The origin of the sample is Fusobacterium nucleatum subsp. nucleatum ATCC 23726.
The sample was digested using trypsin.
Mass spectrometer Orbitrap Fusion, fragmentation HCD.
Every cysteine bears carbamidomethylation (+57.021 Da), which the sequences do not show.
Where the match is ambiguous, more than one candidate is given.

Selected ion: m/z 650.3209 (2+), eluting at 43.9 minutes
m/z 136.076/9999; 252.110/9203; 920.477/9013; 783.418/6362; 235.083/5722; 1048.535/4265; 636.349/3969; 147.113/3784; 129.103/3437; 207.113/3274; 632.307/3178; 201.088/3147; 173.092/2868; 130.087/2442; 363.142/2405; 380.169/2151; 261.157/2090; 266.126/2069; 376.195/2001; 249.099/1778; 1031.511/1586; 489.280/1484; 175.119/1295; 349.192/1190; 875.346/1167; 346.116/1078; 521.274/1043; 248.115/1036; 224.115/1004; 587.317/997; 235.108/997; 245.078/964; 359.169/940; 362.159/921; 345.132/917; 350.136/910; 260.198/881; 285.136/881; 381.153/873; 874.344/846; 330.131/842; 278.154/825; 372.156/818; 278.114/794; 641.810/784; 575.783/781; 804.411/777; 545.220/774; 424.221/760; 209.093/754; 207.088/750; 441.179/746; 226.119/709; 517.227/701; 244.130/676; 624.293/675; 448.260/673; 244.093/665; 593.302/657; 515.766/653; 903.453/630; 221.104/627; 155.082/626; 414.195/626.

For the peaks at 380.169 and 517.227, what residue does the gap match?
The difference is 137.058, which corresponds to histidine (H), residue mass 137.059.

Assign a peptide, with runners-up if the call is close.
NHQHFFIGGSR
Estimated probability: 99%

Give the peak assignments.
175.119 -> y1+; 224.115 -> a2+; 235.083 -> b2-NH3+; 252.110 -> b2+; 266.126 -> internal-HQ; 285.136 -> internal-HF; 359.169 -> y4-NH3+; 362.159 -> b3-H2O+; 363.142 -> b3-NH3+; 376.195 -> y4+; 380.169 -> b3+; 489.280 -> y5+; 515.766 -> y9-H2O++; 517.227 -> b4+; 593.302 -> y10++; 636.349 -> y6+; 641.810 -> precursor-NH3++; 783.418 -> y7+; 903.453 -> y8-NH3+; 920.477 -> y8+; 1031.511 -> y9-NH3+; 1048.535 -> y9+

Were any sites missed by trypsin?
Zero missed sites.

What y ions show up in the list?
y1, y4, y5, y6, y7, y8, y9 and y10.